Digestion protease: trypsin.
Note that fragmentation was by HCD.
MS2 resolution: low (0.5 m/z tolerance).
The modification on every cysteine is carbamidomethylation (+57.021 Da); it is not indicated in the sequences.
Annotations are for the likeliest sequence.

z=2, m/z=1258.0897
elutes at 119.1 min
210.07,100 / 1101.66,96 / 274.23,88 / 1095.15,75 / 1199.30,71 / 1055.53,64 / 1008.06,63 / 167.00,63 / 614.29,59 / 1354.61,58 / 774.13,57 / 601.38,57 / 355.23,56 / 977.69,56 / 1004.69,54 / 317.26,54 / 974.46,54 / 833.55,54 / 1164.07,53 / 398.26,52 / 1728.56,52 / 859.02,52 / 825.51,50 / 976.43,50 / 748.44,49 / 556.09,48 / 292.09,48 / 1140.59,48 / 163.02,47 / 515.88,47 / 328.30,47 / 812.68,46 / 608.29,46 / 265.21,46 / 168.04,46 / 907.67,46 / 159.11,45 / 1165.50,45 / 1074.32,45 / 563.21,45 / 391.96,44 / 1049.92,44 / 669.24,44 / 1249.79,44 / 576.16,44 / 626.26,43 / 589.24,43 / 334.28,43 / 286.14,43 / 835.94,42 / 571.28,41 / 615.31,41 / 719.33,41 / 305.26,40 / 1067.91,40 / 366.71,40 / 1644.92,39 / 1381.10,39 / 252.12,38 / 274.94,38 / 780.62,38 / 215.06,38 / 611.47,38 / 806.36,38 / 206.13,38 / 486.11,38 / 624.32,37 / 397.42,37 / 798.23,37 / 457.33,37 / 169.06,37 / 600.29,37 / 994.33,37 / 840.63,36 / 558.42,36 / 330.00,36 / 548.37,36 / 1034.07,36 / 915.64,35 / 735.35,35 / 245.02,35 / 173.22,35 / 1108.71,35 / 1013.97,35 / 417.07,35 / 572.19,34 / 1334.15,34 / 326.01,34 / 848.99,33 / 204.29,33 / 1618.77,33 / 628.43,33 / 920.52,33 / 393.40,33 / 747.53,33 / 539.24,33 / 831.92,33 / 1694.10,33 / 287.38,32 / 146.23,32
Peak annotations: no ion series assigned
Peptide call: unknown